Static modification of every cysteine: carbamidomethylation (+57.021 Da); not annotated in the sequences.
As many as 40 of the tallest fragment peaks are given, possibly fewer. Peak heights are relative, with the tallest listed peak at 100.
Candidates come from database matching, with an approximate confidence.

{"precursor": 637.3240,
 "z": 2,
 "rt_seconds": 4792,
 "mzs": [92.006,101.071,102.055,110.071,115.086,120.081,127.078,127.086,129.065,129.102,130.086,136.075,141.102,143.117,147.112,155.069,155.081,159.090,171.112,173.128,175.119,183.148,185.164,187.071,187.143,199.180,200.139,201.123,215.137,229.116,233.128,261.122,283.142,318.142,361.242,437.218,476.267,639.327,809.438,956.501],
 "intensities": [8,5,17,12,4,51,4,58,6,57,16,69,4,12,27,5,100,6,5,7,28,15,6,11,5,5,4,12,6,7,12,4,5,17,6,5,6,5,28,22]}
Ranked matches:
- GPYFGLYDTLK - confident, 99%
Chemical formula: C62H88N12O17
Precursor error: -4.4 ppm
Explained intensity: 74%
Cleavages seen: 7 of 10
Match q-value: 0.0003
Source protein: ADP/ATP translocase (PANT1444_LOCUS9932, A0A7S0HHP4)
Position in protein: 236-246
Order not fixed by the main ion series: G1-P2, G5-L6, T9-L10
Fragment annotation:
Imm-F	120.081
a2	127.086
y1-H2O	129.102
y1-NH3	130.086
Imm-Y	136.075
int GL-CO	143.117
y1	147.112
b2	155.081
int GL	171.112
int TL-CO	187.143
int TL	215.137
int PY-CO	233.128
int PY	261.122
b3	318.142
y3	361.242
y4	476.267
y5	639.327
y7	809.438
y8	956.501

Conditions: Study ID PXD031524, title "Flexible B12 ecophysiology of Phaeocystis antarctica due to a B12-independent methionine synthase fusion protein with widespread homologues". The origin of the sample is Phaeocystis antarctica. The protein sample was treated with trypsin for digestion. MS used: Q Exactive.